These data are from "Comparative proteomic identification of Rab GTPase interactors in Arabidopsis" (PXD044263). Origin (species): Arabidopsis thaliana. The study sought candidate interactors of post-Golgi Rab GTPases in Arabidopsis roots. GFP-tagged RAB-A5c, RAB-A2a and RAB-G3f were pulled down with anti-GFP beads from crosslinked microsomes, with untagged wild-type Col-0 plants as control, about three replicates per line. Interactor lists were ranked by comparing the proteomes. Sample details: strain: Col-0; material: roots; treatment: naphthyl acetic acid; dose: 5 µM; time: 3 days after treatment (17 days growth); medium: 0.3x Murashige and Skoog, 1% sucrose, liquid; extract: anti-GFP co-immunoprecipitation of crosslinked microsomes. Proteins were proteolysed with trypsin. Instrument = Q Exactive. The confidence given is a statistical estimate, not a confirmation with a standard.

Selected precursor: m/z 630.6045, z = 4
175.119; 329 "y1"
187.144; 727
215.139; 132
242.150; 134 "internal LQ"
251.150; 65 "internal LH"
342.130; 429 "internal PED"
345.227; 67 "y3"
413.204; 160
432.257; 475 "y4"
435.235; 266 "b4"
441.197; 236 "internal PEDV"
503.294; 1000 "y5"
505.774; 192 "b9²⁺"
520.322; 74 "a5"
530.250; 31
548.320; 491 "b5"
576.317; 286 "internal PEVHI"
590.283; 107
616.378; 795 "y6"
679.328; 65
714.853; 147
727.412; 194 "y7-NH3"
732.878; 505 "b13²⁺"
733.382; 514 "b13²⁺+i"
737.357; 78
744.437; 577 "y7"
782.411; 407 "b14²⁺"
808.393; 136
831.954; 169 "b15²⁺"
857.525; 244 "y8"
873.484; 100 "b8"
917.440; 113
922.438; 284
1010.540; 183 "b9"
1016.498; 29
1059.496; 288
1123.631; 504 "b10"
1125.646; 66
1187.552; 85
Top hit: SPLHIPEVHIPEDVVLQLASGLR (confidence 99%)
PTMs: none; Matched intensity: 77%; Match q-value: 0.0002